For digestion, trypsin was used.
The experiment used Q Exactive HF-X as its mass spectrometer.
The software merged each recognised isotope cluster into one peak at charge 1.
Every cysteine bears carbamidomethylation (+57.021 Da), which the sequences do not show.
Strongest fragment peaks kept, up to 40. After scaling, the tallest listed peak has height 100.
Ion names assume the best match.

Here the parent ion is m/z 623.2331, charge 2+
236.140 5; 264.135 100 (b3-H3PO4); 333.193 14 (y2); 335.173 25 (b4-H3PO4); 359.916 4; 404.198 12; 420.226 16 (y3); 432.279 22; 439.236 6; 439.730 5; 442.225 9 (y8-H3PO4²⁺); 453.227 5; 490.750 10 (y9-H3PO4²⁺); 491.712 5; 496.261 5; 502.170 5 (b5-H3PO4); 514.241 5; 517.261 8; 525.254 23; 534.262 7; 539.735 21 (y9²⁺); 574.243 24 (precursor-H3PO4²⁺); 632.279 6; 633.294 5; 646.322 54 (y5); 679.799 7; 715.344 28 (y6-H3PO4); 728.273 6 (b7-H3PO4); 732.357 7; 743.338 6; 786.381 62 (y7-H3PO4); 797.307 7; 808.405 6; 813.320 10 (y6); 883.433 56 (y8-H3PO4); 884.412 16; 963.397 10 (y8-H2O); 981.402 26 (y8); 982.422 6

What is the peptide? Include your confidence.
S(+79.97)PPAS(+79.97)PESWK
Match probability: 0.99

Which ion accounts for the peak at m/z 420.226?
Assignment for m/z 420.226: y3, i.e. the last 3 residues (SWK), charge 1+.

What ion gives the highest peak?
Assignment for m/z 264.135: b3-H3PO4, i.e. the first 3 residues (SPP), charge 1+ after loss of phosphoric acid.